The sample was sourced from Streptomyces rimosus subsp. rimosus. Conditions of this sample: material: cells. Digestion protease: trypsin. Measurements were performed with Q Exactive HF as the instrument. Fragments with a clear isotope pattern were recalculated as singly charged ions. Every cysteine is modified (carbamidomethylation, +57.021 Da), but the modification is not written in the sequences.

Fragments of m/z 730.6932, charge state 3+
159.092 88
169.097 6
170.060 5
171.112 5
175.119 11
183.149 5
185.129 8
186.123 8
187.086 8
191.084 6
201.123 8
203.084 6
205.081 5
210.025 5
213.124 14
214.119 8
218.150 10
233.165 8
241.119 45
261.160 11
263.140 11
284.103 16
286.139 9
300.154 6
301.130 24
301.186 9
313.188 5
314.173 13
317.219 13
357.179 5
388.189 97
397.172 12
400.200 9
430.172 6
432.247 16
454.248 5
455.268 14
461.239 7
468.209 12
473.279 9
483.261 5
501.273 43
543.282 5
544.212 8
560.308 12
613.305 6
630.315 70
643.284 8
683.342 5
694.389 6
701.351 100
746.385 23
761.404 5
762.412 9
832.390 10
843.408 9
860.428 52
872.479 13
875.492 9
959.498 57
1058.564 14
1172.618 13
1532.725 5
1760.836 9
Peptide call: (+26.02)-VDFIEAMWNVVNWQDVAK [good]
Theoretical neutral mass: 2189.0616 Da; Explained intensity: 79%; Backbone bonds with an ion: 15 of 17; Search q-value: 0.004; Species: Streptomyces rimosus; Measured neutral mass: 2189.058 Da
Ion assignments:
mz,ion
159.092,imm. W
171.112,int. VA
186.123,int. NV-CO
201.123,y2-NH3
203.084,int. AM
213.124,a2
214.119,int. NV
218.150,y2
233.165,int. FI-CO
241.119,b2
261.160,int. FI
286.139,int. DVA
301.130,int. WN
313.188,int. NVV
314.173,int. IEA
317.219,y3
388.189,b3
400.200,int. WNV
430.172,int. WQD
432.247,y4
461.239,int. FIEA
473.279,a4
483.261,b4-H2O
501.273,b4
543.282,y5-NH3
544.212,int. NWQD
560.308,y5
630.315,b5
683.342,b6-H2O
701.351,b6
746.385,y6
832.390,b7
843.408,y7-NH3
860.428,y7
959.498,y8
1058.564,y9
1172.618,y10